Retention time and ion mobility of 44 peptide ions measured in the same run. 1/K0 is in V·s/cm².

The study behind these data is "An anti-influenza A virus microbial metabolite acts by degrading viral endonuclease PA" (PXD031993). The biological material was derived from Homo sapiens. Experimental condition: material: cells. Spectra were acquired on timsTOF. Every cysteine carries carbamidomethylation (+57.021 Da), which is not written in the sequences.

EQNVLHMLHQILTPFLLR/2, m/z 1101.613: 88.7 min, 1/K0 1.319
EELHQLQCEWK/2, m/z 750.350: 28.8 min, 1/K0 1.028
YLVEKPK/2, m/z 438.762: 9.5 min, 1/K0 0.822
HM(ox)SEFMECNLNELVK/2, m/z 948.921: 48.3 min, 1/K0 1.144
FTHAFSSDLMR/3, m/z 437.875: 33.6 min, 1/K0 0.757
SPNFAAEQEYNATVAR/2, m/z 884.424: 34.6 min, 1/K0 1.104
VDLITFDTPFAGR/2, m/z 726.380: 74.0 min, 1/K0 1.010
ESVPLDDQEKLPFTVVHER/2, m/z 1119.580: 48.6 min, 1/K0 1.249
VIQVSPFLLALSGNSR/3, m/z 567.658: 81.6 min, 1/K0 0.897
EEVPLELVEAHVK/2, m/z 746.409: 54.5 min, 1/K0 1.073
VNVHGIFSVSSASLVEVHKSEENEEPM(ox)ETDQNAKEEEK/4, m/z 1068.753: 43.3 min, 1/K0 1.165
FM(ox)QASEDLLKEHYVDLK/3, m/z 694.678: 43.5 min, 1/K0 0.950
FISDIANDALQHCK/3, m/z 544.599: 42.4 min, 1/K0 0.838
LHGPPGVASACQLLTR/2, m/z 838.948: 43.2 min, 1/K0 1.100
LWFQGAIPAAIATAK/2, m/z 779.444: 76.1 min, 1/K0 1.061
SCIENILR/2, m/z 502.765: 38.4 min, 1/K0 0.858
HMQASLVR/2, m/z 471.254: 10.5 min, 1/K0 0.845
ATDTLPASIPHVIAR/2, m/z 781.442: 45.3 min, 1/K0 1.122
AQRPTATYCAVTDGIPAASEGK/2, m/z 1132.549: 32.6 min, 1/K0 1.238
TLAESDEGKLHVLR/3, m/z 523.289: 22.9 min, 1/K0 0.855
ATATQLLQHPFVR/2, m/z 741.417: 43.1 min, 1/K0 1.059
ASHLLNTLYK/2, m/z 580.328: 27.5 min, 1/K0 0.931
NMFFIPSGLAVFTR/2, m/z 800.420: 86.8 min, 1/K0 1.047
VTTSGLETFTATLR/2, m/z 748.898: 57.3 min, 1/K0 1.023
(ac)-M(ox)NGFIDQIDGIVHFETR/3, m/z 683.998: 68.5 min, 1/K0 0.970
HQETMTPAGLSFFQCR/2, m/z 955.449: 54.9 min, 1/K0 1.142
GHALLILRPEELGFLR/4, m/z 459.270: 67.4 min, 1/K0 0.809
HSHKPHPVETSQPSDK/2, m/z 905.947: 6.1 min, 1/K0 1.121
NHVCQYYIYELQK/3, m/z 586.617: 38.4 min, 1/K0 0.850
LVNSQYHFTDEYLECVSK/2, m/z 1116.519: 48.7 min, 1/K0 1.271
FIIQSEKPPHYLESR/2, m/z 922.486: 33.2 min, 1/K0 1.168
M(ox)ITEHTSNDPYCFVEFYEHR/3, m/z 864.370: 52.8 min, 1/K0 1.029
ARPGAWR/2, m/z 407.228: 7.6 min, 1/K0 0.777
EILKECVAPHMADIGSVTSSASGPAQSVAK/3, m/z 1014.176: 45.5 min, 1/K0 1.113
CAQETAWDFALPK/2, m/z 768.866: 62.0 min, 1/K0 1.034
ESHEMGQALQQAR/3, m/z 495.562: 12.3 min, 1/K0 0.785
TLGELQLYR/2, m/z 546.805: 45.1 min, 1/K0 0.900
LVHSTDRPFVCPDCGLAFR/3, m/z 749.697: 43.2 min, 1/K0 0.928
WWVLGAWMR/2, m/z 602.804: 84.2 min, 1/K0 0.916
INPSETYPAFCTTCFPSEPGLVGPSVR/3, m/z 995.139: 71.2 min, 1/K0 1.037
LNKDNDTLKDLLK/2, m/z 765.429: 34.2 min, 1/K0 1.056
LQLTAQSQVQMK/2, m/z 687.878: 31.3 min, 1/K0 1.012
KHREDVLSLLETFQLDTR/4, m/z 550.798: 73.3 min, 1/K0 0.807
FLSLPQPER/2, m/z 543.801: 45.4 min, 1/K0 0.867